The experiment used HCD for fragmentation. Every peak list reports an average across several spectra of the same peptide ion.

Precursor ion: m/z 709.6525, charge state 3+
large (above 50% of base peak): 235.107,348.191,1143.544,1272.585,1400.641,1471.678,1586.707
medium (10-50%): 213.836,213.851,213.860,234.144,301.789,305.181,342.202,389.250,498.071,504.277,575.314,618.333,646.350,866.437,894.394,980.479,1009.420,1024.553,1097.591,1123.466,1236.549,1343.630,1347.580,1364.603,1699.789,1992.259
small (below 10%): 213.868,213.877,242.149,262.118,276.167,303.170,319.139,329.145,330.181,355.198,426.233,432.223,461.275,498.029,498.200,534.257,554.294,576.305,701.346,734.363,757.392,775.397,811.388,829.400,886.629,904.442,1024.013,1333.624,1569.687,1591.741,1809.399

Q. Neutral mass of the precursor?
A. 2125.936 Da, which is the difference m/z − 1.00728 multiplied by 3.

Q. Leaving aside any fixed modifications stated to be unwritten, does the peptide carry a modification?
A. Yes. On the peptide: phosphorylation on Y10.

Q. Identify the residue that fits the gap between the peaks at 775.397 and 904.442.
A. The spacing comes out at 129.045. That corresponds to glutamate (E), residue mass 129.043.

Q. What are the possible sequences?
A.
1. SFLLDAGAEY(ph)NGYAADLTR (99%)

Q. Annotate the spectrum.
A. 276.167 (y2), 389.250 (y3), 504.277 (y4), 575.314 (y5), 646.350 (y6), 866.437 (y8), 980.479 (y9), 235.107 (b2), 348.191 (b3), 461.275 (b4), 576.305 (b5), 775.397 (b8), 904.442 (b9), 330.181 (b3-H2O), 757.392 (b8-H2O), 329.145 (AGAE internal), 342.202 (LLD internal)

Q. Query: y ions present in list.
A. y2, y3, y4, y5, y6, y8 and y9.

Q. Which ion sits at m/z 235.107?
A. What appears at m/z 235.107 is b2, namely the first 2 residues (SF), charge 1+.

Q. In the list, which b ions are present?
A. b2, b3, b4, b5, b8 and b9.

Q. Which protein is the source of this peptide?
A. Xaa-Pro dipeptidase (pepQ, P21165), residues 242 to 260.